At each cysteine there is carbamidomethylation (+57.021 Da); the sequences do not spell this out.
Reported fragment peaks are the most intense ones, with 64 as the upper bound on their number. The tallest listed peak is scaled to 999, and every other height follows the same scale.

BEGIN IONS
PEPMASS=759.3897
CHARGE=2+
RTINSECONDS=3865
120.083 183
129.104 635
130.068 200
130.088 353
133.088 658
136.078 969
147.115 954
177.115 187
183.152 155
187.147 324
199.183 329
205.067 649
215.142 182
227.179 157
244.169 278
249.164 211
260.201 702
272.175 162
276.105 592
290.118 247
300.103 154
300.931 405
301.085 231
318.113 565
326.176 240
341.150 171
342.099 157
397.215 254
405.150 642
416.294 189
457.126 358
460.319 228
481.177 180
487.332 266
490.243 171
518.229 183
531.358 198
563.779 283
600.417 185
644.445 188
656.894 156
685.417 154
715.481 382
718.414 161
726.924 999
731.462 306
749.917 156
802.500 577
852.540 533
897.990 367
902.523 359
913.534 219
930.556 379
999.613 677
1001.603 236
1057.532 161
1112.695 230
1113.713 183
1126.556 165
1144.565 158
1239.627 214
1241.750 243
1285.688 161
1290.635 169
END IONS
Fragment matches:
129.104 y1-H2O
130.088 y1-NH3
147.115 y1
342.099 b3-H2O
416.294 y4
457.126 b4-H2O
487.332 y5
600.417 y6
731.462 y7
802.500 y8
913.534 y9-NH3
930.556 y9
Top hit: EDDDLQAMIAGLVK
Confidence in the match: confident
Modified residues: none; Chemical formula: C64H108N16O24S; Calculated mass: 1516.7443 Da; Mass error: +13.5 ppm; Residues whose order the peaks leave open: E1-L5, G11-V13
Likely also present: M(ox)GAEIFHALASILK (2+), giving b2 205.067, y2 260.201, b3 276.105, b4 405.150, y4 460.319, y5 531.358, y6 644.445, y7 715.481, y8 852.540, y9 999.613, b10 1057.532, y10 1112.695, b11 1144.565, y11 1241.750

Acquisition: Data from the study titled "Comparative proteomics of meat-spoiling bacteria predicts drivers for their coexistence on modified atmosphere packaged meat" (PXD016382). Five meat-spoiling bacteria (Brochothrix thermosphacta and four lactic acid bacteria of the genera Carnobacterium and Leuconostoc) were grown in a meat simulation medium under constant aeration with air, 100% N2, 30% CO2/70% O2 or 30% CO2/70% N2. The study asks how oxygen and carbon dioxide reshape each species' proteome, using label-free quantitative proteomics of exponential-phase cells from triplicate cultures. Sample conditions: material: bacterial cells; medium: meat simulation medium; time: exponential growth phase. The protease here was trypsin. For these measurements the instrument was Q Exactive HF-X and fragmentation was done by HCD.